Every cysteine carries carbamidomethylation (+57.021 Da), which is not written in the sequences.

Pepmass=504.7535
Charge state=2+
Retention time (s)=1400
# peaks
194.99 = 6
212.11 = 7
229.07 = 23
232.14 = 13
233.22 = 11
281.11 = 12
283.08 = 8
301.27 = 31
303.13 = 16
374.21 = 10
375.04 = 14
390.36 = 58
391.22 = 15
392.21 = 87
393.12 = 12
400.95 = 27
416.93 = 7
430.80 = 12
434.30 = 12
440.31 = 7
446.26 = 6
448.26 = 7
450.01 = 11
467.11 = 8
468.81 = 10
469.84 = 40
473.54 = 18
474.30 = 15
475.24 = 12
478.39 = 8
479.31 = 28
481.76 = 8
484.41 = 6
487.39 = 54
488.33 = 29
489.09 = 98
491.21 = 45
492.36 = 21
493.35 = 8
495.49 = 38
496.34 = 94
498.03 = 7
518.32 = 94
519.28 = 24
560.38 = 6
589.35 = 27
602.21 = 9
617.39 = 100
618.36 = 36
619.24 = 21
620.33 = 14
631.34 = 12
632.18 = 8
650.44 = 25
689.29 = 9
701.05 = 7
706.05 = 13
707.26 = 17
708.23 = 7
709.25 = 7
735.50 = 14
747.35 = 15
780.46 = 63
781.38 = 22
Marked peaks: y_6 (617.39); y_5 (518.32); b_3 (392.21); y_7 (780.46); y_4 (390.36); b_4 (491.21); precursor-H2O^2+ (495.49); y_6 13C (618.36); y_5 13C (519.28); b_2 (229.07); y_7 13C (781.38); y_3 (303.13); y_4 13C (391.22); y_2 (232.14); b_3 13C (393.12); b_3-H2O (374.21); b_6-NH3 (689.29); b_2-NH3 (212.11)
Candidates:
#1 NNYVQSAGR	very strong
Modifications: none
Chemical formula: C41H65N15O15
Calculated mass: 1007.4785 Da
Intensity explained: 45%
Cleavages seen: 6 of 8

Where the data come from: Conditions of this sample: organism: Azotobacter chroococcum; strain: NCIMB 8003; material: cells. Enzyme used for proteolysis: trypsin. The instrument was Orbitrap Fusion, and the fragmentation method was CID. Fragment tolerance: 0.5 m/z.